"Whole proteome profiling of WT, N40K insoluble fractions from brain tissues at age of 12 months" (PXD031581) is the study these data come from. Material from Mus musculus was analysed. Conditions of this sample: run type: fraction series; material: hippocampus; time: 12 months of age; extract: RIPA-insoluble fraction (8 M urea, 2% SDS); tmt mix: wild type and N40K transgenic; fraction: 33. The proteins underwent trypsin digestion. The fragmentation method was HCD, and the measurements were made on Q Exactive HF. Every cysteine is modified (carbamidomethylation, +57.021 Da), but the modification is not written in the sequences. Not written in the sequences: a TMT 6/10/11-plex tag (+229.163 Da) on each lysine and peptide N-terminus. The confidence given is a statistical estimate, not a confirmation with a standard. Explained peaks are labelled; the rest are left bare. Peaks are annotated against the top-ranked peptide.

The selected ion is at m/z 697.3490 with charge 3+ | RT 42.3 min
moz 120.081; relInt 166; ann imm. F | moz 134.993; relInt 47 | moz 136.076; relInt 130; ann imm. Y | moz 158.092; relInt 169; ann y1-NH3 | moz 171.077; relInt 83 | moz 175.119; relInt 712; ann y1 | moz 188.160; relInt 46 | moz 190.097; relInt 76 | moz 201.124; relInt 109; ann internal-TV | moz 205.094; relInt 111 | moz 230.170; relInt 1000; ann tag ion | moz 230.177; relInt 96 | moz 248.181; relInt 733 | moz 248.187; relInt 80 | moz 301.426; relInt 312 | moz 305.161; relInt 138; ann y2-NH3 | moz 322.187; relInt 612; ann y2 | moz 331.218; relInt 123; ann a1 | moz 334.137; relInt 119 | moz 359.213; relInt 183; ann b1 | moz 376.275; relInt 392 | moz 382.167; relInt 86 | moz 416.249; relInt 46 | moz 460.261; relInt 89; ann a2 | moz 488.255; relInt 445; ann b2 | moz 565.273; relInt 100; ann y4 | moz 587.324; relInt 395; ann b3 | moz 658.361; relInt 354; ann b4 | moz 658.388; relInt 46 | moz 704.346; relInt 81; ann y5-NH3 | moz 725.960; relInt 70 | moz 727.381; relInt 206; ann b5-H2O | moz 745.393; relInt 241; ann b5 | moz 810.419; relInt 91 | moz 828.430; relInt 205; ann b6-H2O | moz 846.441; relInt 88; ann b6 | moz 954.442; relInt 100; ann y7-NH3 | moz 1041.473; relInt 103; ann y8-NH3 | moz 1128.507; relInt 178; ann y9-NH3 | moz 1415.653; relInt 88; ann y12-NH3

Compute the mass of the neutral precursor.
2089.025 Da, where the mass equals 3 times (m/z − 1.00728).

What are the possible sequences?
EEVASTVSSSYRNEFR (99%)

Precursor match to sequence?
With a calculated m/z of 697.3499, the error comes to -1.3 ppm.

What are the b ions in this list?
b1, b2, b3, b4, b5 and b6.

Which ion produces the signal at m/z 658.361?
The peak at m/z 658.361 belongs to b4, i.e. the first 4 residues (EEVA), charge 1+.